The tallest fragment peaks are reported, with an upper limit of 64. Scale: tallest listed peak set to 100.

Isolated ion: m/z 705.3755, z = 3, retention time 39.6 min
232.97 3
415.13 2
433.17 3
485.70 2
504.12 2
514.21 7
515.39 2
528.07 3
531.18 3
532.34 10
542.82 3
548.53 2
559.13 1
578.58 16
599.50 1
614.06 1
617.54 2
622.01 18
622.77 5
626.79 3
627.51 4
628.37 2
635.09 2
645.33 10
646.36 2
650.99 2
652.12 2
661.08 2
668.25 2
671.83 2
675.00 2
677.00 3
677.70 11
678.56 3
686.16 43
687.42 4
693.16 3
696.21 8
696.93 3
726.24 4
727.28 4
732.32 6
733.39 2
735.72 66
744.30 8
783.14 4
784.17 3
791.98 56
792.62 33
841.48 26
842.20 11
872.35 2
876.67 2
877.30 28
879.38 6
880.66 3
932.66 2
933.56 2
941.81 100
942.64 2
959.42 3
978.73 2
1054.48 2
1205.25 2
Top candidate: TMEAVLVQSADAISAARPGAR (prob. 99%)
Molecular formula: C88H152N28O30S | Calculated monoisotopic mass: 2113.0950 Da | Error: +4.6 ppm | Cleavages seen: 9 of 20 | Protein: Ribonuclease Y (rny, A0A1F2PHB9)
What each peak is:
y19++ 941.81
y15++ 735.72
y16++ 791.98
y14++ 686.16
y18++ 877.30
y17++ 841.48
y13++ 622.01
y12++ 578.58
y14-NH3++ 677.70
b6 645.33
b5 532.34
b5-H2O 514.21
y14-H2O++ 677.00
b4 433.17
y11++ 542.82
b2 232.97
y9-H2O 880.66
b9 959.42
b6 isotope 646.36
y19-H2O++ 932.66
b5-H2O isotope 515.39

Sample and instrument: The study's record names Acetobacterium wieringae and Anaerotignum neopropionicum DSM 3847. Experimental condition: strain: Acetobacterium wieringae strain JM + Anaerotignum neopropionicum DSM 3847; material: cell pellet; treatment: carbon monoxide with 20 mM acetate; medium: basal medium with 1 mM formate, 0.1 g/L yeast extract, 20 mM acetate, CO/N2/CO2 (50:30:20) headspace; time: day 4; extract: SDS lysate, in-gel trypsin digest; fraction: gel slice 1. Proteins were digested with trypsin. Acquired on LTQ Orbitrap with CID. Expect fragment mass errors of up to 0.5 m/z.